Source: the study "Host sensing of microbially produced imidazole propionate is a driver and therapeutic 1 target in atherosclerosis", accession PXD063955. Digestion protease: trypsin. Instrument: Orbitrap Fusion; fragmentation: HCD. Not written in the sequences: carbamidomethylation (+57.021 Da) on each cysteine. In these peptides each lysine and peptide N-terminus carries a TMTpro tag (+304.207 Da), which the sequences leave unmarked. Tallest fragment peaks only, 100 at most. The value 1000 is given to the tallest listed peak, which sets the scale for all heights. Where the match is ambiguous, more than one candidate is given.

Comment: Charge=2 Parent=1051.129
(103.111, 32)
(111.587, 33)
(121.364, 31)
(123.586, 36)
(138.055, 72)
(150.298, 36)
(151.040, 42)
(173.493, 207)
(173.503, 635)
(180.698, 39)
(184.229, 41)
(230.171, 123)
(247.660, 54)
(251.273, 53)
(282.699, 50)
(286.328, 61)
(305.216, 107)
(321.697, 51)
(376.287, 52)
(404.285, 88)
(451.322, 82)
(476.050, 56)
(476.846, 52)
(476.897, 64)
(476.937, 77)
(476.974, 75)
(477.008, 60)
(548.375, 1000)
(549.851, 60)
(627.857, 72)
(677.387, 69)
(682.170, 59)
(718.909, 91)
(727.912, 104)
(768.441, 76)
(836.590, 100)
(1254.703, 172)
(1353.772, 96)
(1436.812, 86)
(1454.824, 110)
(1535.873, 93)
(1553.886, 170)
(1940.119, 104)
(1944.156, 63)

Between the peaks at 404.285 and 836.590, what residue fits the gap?
Observed difference: 432.305. Matching residue: lysine (K) with a TMTpro tag. Residue mass: 432.302.

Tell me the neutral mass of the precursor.
2100.243 Da. Working: subtract the proton mass 1.00728 from the m/z, then multiply by 2.

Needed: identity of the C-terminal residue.
K, lysine.

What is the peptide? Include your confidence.
- VKGDMDVTVPK [very strong, 99%]

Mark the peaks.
{"tag ion": 305.216, "a1": 376.287, "b1": 404.285, "y1": 451.322, "y2": 548.375, "b6²⁺": 627.857, "b7²⁺": 677.387, "b8-H2O²⁺": 718.909, "b8²⁺": 727.912, "b9-H2O²⁺": 768.441, "b2": 836.590, "b6": 1254.703, "b7": 1353.772, "b8-H2O": 1436.812, "b8": 1454.824, "b9-H2O": 1535.873, "b9": 1553.886}